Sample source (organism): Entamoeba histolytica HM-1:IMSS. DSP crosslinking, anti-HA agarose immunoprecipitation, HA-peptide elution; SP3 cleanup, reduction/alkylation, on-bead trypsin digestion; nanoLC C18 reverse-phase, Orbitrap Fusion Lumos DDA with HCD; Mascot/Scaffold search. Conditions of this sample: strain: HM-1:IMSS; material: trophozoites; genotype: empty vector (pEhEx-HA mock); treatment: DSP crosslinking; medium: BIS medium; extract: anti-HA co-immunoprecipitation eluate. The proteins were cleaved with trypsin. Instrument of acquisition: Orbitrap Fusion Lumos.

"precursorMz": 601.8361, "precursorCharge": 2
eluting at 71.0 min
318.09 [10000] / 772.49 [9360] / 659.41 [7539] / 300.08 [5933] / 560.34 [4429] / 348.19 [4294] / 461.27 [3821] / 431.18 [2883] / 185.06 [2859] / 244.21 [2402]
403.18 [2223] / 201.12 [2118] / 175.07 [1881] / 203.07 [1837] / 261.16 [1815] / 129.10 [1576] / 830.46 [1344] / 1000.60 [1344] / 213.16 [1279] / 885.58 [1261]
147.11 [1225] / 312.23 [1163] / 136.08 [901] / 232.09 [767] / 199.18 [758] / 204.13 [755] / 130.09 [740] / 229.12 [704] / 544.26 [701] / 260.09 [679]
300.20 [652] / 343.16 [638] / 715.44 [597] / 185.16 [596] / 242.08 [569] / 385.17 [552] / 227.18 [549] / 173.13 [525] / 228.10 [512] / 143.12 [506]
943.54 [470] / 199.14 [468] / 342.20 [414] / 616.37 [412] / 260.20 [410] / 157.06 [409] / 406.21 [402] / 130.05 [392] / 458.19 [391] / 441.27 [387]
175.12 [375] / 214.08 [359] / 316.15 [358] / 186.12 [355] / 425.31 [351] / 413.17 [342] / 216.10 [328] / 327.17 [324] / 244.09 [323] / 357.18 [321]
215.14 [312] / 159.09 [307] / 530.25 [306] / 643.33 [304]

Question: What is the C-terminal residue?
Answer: K (lysine).

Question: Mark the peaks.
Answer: y1-H2O = 129.10; y1-NH3 = 130.09; y1 = 147.11; int LS-CO = 173.13; a2 = 175.07; b2-H2O = 185.06; int IV-CO = 185.16; y2-H2O = 186.12; int VV = 199.14; int II-CO = 199.18; int LS = 201.12; b2 = 203.07; y2 = 204.13; int IV = 213.16; int II = 227.18; int DI = 229.12; y3 = 261.16; b3-H2O = 300.08; int IVV = 312.23; int SDI = 316.15; b3 = 318.09; int DII = 342.20; y4 = 348.19; a4 = 403.18; b4-H2O = 413.17; int IIVV = 425.31; b4 = 431.18; int DIIV = 441.27; y5 = 461.27; b5 = 544.26; y6 = 560.34; b6 = 643.33; y7 = 659.41; y8 = 772.49; y9 = 885.58; y10 = 1000.60

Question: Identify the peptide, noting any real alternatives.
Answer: DSDIIVVLSGGK
Certainty: 99%

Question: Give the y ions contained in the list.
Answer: y1, y2, y3, y4, y5, y6, y7, y8, y9 and y10.

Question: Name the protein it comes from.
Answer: p-glycoprotein 6, putative (EHI_081130, B1N3U1), residues 487 to 498 (shared; other genes: 1).